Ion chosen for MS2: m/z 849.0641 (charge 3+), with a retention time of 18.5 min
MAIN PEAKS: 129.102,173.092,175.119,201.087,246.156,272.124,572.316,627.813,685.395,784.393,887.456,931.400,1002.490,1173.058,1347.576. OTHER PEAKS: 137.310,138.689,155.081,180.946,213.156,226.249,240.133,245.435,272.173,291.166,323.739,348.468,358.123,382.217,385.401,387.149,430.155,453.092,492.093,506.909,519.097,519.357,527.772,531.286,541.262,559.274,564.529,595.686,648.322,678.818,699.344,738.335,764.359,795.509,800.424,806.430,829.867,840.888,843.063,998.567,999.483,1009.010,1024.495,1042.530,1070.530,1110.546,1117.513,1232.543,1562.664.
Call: AEAEDARQKAKDDDDSDIPTAQR
How sure: near certain, 99%
Modifications: none
Elemental formula: C101H165N33O44
Backbone bonds with an ion: 13 of 22
From protein: C-Jun-amino-terminal kinase-interacting protein 4 (SPAG9, O60271)
Location: 478-500
Species: Homo sapiens
Measured neutral mass: 2544.170 Da
Order not shown by the fragments: A1-E2, E4-K9, P19-Q22
Explained peaks:
- 173.092: a2
- 175.119: y1
- 201.087: b2
- 272.124: b3
- 387.149: internal AEDA
- 572.316: y5
- 648.322: b12-H2O++
- 685.395: y6
- 738.335: y13++
- 800.424: y7
- 829.867: b15++
- 843.063: parent-H2O+++
- 887.456: y8
- 999.483: b9
- 1002.490: y9
- 1042.530: a10
- 1070.530: b10
- 1117.513: y10
- 1173.058: y21++
- 1232.543: y11
- 1347.576: y12

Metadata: Species sampled: Homo sapiens. Experimental condition: clinical group: histologically normal; time: fetal; material: ovary; extract: basic reversed-phase peptide fractionation; method: basic reversed-phase fractionation, LTQ Orbitrap Elite; fraction: 03. Protein digestion was performed with trypsin. Fragmentation type: HCD.